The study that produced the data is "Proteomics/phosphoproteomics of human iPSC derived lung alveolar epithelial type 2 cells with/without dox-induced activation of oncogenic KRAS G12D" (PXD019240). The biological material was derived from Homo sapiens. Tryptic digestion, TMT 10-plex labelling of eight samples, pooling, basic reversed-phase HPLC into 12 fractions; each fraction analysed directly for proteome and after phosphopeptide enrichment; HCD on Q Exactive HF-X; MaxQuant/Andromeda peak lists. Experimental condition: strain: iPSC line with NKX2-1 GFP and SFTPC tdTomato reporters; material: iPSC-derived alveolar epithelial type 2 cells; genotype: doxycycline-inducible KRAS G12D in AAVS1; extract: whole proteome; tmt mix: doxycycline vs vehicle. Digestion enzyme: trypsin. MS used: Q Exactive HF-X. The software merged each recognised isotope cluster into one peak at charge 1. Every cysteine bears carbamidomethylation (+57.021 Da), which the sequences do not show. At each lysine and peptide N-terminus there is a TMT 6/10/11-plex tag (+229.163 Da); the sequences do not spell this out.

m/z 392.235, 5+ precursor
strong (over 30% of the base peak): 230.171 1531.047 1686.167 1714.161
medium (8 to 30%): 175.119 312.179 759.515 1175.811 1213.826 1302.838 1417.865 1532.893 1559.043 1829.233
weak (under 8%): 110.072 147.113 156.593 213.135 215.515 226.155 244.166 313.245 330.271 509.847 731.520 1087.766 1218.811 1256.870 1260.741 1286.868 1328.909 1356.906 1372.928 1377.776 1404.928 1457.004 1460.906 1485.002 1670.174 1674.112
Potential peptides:
#1 KKAATDDDLHR: 99%
Formula: C76[13C]12H148N21[15N]3O25 | Intensity explained: 25% | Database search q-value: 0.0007 | Taxon: Homo sapiens | Neutral mass: 1956.139 Da | Stretches of unproven order: K1-D6
Annotated peaks: imm. H (110.072), y2++ (156.593), y1 (175.119), y3++ (213.135), cleaved tag (230.171), y2 (312.179), b6 (1302.838), b7 (1417.865), b8 (1532.893)